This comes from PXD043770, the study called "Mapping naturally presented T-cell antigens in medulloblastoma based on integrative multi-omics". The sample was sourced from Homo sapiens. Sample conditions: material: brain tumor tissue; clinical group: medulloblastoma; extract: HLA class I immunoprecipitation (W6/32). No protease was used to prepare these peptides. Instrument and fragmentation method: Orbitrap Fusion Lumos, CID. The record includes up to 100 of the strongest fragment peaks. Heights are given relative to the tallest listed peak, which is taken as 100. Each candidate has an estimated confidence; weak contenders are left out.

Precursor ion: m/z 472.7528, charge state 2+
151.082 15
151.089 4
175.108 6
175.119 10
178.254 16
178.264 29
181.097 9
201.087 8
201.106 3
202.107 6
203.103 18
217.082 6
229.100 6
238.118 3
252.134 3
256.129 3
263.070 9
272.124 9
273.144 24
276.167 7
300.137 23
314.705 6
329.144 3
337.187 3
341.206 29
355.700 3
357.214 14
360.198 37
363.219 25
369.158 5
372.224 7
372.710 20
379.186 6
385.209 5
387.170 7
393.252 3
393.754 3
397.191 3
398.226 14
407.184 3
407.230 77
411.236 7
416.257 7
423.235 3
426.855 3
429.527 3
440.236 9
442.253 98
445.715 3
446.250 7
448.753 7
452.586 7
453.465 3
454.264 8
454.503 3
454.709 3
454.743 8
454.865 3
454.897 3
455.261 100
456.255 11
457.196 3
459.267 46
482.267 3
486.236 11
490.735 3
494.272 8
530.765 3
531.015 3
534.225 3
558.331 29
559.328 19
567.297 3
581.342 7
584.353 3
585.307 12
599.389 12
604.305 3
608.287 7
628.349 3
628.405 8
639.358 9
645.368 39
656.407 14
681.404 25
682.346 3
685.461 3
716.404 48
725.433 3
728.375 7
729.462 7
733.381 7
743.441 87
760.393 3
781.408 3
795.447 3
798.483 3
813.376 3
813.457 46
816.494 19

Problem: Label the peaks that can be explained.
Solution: {"175.119": "y1 +R", "360.198": "y3 +GQ", "459.267": "y4 +V", "558.331": "y5 +V", "645.368": "y6 +S", "716.404": "y7 +A", "813.457": "y8 +P", "407.230": "y8^2", "229.100": "b2 +MP", "300.137": "b3 +A", "387.170": "b4 +S", "486.236": "b5 +V", "585.307": "b6 +V", "795.447": "y8-18", "398.226": "y8-18^2", "369.158": "b4-18", "567.297": "b6-18", "201.106": "a2", "238.118": "int PAS-18", "256.129": "int PAS", "357.214": "int ASVV", "454.264": "int PASVV"}

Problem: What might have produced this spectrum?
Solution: MPASVVGQR, probability 0.99

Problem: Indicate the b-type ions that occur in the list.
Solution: b2, b3, b4, b5 and b6.

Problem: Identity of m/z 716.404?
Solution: What appears at m/z 716.404 is y7, namely the last 7 residues (ASVVGQR), charge 1+.

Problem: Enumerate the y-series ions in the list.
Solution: y1, y3, y4, y5, y6, y7 and y8.